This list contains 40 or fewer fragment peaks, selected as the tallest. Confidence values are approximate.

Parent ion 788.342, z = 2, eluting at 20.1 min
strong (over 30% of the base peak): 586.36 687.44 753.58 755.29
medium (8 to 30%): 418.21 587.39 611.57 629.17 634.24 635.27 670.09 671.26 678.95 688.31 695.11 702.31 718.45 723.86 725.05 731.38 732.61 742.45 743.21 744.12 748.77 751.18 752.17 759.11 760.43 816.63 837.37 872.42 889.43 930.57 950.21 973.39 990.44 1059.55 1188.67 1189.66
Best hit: SNGEEENETPAAEAK
P(correct): 99%
Alternatives: -
Monoisotopic mass: 1574.6696 Da; Explained intensity: 50%; Backbone bonds with an ion: 7 of 14; Protein match: RRM domain-containing protein (TCDM_04393, V5BL51); Position in protein: 465-479; Taxon: Trypanosoma cruzi; Observed mass: 1574.669 Da; Residues whose order the peaks leave open: S1-E4, P10-A11, A12-K15
Marked peaks:
418.21,y(4)
586.36,y(6)
587.39,y(6) M+1
687.44,y(7)
688.31,y(7) M+1
742.45,b(7)-H2O
760.43,b(7)
816.63,y(8)
872.42,b(8)-NH3
889.43,b(8)
930.57,y(9)
973.39,b(9)-NH3
990.44,b(9)
1059.55,y(10)
1188.67,y(11)
1189.66,y(11) M+1

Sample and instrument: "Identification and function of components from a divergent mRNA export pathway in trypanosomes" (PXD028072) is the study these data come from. The sample analysed here came from Trypanosoma cruzi Dm28c. Sample conditions: strain: Dm28c; genotype: wild type. Digestion was done with trypsin. Measurements were performed with LTQ Orbitrap XL ETD as the instrument. Fragment m/z values are accurate only to about 0.5.